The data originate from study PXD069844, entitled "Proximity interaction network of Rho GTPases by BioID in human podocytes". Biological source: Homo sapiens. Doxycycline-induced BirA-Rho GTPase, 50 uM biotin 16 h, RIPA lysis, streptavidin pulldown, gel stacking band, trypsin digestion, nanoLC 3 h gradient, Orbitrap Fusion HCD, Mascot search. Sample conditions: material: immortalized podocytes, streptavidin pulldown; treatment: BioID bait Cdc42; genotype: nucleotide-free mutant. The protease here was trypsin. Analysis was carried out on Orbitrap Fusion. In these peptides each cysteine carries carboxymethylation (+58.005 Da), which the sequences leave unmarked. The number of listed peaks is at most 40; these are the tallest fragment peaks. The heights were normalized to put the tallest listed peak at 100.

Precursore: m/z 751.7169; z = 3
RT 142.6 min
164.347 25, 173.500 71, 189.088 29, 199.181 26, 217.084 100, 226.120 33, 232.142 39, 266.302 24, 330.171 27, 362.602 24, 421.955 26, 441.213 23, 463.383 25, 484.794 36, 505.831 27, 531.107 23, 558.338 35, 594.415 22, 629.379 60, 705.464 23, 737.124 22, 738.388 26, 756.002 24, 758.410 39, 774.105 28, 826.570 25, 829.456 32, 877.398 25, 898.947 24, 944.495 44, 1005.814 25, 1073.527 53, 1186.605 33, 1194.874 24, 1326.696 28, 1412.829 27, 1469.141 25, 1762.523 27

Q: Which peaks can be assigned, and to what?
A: [(232.142, "y2 +GR"), (558.338, "y5 +NLV"), (629.379, "y6 +A"), (758.410, "y7 +E"), (829.456, "y8 +A"), (944.495, "y9 +D"), (1073.527, "y10 +E"), (1186.605, "y11 +L"), (217.084, "b2 +SE"), (330.171, "b3 +I"), (189.088, "a2"), (441.213, "internal PQSQ")]

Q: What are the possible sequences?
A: SEIPSPQSQLLEDAEANLVGR, almost certain